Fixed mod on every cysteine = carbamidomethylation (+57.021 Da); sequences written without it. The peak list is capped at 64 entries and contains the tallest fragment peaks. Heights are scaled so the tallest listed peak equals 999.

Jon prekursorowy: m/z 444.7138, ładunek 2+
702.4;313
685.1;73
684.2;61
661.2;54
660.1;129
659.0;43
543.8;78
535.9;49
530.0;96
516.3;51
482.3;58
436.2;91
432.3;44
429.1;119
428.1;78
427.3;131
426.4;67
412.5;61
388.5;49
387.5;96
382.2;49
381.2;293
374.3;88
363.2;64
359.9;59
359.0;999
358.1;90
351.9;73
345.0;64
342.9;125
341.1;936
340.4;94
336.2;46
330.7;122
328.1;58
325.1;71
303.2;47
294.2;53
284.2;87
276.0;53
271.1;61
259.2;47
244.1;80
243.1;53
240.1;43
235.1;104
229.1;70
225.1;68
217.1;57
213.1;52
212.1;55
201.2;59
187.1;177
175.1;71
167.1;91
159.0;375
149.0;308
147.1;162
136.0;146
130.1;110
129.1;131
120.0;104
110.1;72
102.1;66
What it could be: {"DAGYTPHK": "99%"}
Modified residues: none
Calculated mass: 887.4137 Da
Matched intensity: 27%
Bonds covered: 7 of 7
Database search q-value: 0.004
Organism: Homo sapiens
Observed mass: 887.413 Da
Residues the ladder does not order: none
Peak labels:
imm(H): 110.1
y1-18: 129.1
imm(Y): 136.0
y1: 147.1
a2: 159.0
b2: 187.1
b3: 244.1
y2: 284.2
y3-18: 363.2
y3: 381.2
y3 M+1: 382.2
y7(2+): 387.5
y4: 482.3
y6: 702.4

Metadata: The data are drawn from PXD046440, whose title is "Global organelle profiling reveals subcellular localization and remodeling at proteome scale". The study covers Homo sapiens and Human coronavirus OC43. The study maps the subcellular location of human proteins by immuno-capture of organelles and subcellular structures from HEK293 cells carrying CRISPR-introduced endogenous tags, followed by mass spectrometry. It also profiles how protein localization changes after infection with coronavirus OC43. A centrifugation-based nuclear/organelle/cytosol fractionation complements the immunoprecipitations. Sample conditions: strain: HEK293; material: cells. The sample was digested using trypsin. MS/MS on Orbitrap Fusion Lumos, fragmentation by HCD. Fragment masses are of low resolution, good to about 0.5 m/z.